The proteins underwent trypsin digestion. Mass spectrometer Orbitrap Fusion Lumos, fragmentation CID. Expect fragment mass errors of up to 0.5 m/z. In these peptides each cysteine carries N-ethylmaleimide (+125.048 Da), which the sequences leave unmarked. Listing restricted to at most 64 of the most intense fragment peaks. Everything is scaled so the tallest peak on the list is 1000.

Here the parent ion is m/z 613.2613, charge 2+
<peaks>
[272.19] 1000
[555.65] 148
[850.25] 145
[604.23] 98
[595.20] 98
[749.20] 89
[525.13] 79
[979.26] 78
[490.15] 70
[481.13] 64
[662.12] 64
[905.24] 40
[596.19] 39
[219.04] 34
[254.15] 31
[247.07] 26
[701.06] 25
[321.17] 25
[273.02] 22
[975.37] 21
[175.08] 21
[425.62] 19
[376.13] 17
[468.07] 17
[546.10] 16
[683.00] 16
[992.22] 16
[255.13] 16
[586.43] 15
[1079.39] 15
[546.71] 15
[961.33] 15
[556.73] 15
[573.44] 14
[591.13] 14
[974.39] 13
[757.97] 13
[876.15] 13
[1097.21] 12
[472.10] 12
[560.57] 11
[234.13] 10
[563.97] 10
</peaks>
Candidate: DMETSHGFSSK, confident, 99%
Formula: C50H76N14O20S
Calculated mass: 1224.5081 Da
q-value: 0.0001
Residues the ladder does not order: S10-K11
Peak identities: a2 (219.04), b2 (247.07), y5-H2O++ (254.15), y3 (321.17), y4 (468.07), y9-H2O++ (481.13), y9++ (490.15), y5 (525.13), y10++ (555.65), p-H2O++ (604.23), y6 (662.12), b6 (701.06), y7 (749.20), y8 (850.25), b8 (905.24), y9 (979.26), b9 (992.22)